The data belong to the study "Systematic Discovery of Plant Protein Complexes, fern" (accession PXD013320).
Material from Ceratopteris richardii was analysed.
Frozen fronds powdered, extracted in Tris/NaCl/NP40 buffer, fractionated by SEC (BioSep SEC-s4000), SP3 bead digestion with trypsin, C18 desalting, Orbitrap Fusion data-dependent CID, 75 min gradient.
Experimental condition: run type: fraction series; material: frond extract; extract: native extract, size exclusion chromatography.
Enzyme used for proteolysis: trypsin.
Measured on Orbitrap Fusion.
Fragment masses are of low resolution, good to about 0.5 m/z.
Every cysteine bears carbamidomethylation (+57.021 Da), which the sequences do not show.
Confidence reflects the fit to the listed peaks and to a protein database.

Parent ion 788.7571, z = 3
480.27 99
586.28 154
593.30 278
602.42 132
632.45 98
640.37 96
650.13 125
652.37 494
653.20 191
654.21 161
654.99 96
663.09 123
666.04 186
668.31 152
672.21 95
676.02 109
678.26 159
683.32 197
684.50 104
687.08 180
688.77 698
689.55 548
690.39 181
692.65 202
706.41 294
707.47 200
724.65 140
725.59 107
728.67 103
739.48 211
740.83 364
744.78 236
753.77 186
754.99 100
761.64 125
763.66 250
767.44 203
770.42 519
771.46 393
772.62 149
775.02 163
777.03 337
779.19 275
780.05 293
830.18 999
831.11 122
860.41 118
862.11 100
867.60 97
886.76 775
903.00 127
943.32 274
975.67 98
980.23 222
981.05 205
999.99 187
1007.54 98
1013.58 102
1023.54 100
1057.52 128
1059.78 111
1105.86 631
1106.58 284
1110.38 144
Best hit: GPPDLIIGNYSDGNLVASLIAHK, confident, 99%
Modifications: none
Molecular formula: C106H170N28O33
Calculated mass: 2363.2485 Da
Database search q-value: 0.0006
From protein: Sucrose synthase (KP509_32G000400, A0A8T2QQ65)
Protein positions: 404-426
Taxon: Ceratopteris richardii
Measured neutral mass: 2363.249 Da
Order not fixed by the main ion series: G1-P2, P3-L5, G8-Y10, S11-V16, S18-K23
Peak labels: b5 (480.27), b6 (593.30), y13 2+ (663.09), y6 (668.31), b7 (706.41), y7 (739.48), y16 2+ (830.18), y17 2+ (886.76), y18 2+ (943.32), b10-NH3 (1023.54), y21 2+ (1105.86)